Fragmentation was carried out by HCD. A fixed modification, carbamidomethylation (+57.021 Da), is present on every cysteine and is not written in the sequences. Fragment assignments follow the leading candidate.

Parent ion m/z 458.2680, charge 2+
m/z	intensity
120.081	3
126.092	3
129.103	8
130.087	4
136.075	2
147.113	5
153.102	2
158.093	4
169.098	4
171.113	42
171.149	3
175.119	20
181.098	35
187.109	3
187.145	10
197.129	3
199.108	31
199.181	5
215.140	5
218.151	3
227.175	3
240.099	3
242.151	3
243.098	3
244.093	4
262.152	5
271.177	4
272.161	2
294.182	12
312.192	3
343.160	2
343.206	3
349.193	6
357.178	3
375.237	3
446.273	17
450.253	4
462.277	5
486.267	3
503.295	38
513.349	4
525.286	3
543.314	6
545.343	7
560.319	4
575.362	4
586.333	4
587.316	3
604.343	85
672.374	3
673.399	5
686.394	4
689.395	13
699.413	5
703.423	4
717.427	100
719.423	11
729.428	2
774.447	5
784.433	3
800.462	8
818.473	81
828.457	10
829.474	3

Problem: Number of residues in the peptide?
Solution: Peptide length = 9 residues.

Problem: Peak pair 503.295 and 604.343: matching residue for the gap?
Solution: The step is 101.048; threonine (T) has residue mass 101.048 and matches it.

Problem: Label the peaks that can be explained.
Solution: 175.119 y1; 446.273 y4; 503.295 y5; 604.343 y6; 717.427 y7; 818.473 y8; 199.108 b2; 312.192 b3; 158.093 y1-NH3; 271.177 y2-NH3; 486.267 y5-NH3; 586.333 y6-H2O; 587.316 y6-NH3; 699.413 y7-H2O; 800.462 y8-H2O; 181.098 b2-H2O; 294.182 b3-H2O; 171.113 a2; 187.145 int(TL-CO); 197.129 int(TL-H2O); 215.140 int(TL); 272.161 int(LTG)

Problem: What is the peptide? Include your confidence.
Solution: PTLTGSALR, 99%

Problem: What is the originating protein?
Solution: von Willebrand factor A domain-containing protein 2 (VWA2, Q5GFL6), residues 419 to 427.

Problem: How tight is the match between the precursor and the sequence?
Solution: Computed m/z 458.2665, giving +3.2 ppm error.

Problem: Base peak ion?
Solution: The ion y7 gives the peak at m/z 717.427; it corresponds to the last 7 residues (LTGSALR), charge 1+.